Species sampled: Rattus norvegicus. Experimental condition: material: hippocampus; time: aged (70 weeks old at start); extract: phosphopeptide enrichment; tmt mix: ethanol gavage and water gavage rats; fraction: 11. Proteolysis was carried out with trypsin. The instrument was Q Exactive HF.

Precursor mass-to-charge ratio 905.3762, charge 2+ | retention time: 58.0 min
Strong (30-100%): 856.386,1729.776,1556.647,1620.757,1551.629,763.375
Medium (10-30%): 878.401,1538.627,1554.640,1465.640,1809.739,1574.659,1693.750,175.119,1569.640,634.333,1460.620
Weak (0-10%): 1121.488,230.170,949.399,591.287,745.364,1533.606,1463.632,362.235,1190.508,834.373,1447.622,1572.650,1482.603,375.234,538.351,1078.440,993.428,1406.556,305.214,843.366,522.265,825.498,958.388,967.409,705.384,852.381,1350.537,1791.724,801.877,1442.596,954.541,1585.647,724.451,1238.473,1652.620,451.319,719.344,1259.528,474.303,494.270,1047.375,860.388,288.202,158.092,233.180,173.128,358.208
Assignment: [TMTpro]-GC[Carbamidomethyl]S[Phospho]QDDEC[Carbamidomethyl]VSLR
Confidence: almost certain, 99%
Competing matches: none close
Mass error: -0.9 ppm
Matched intensity: 42%
Bonds covered: 11 of 11
From protein: Disks large-associated protein 1 (Dlgap1, P97836)
Ion assignments:
158.09: y1-NH3
175.12: y1
288.20: y2
305.21: whole tag
358.21: y3-NH3
362.24: b1
375.23: y3
474.30: y4
494.27: a2
522.27: b2
591.29: b3-H3PO4
634.33: y5
719.34: b4-H3PO4
745.36: y6-H2O
763.38: y6
834.37: b5-H3PO4
856.39: parent-H3PO4^2+
860.39: y7-H2O
878.40: y7
949.40: b6-H3PO4
993.43: y8
1047.38: b6
1078.44: b7-H3PO4
1121.49: y9
1190.51: y10-H3PO4
1238.47: b8-H3PO4
1350.54: y11-H3PO4
1809.74: parent